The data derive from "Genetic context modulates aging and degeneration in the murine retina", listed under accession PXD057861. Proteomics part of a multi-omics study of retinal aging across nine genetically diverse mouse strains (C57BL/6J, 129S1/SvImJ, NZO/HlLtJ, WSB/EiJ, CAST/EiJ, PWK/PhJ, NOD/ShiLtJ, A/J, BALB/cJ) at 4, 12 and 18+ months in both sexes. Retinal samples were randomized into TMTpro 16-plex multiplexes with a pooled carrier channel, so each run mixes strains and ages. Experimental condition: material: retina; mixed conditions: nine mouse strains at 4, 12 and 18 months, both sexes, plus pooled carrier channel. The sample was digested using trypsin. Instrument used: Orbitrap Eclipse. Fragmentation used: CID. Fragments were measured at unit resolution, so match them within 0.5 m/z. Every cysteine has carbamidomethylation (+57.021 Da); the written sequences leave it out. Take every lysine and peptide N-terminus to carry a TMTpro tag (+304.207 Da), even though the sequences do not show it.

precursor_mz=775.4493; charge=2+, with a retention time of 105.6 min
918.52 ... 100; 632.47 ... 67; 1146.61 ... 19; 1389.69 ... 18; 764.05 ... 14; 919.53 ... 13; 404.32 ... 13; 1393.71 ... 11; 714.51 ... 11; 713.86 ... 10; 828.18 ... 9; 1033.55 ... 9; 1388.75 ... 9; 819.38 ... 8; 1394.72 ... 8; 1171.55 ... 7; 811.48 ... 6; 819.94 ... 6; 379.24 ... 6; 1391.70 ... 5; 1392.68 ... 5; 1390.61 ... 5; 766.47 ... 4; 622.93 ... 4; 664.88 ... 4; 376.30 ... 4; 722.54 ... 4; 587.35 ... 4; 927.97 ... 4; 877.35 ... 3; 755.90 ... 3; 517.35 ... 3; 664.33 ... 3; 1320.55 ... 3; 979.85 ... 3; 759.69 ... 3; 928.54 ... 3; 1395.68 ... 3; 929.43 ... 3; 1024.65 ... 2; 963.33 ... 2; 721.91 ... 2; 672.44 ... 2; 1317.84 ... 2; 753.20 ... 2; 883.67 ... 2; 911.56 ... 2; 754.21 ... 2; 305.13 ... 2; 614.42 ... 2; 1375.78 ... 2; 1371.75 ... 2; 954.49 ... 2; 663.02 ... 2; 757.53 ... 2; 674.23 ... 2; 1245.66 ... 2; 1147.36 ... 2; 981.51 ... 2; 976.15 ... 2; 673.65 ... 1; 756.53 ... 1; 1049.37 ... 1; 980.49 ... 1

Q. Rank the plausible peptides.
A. VLDPVTLEGFR
Match probability: 99%
Other candidates: nothing close

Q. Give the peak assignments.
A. y8 at 918.52; b3 at 632.47; y10 at 1146.61; y8 M+1 at 919.53; b1 at 404.32; y9 at 1033.55; b5-NH3 at 811.48; y3 at 379.24; parent-H2O^2+ at 766.47; a1 at 376.30; y6 at 722.54; b2 at 517.35; b7-H2O at 1024.65; b6-H2O at 911.56; b3-H2O at 614.42; b10 at 1375.78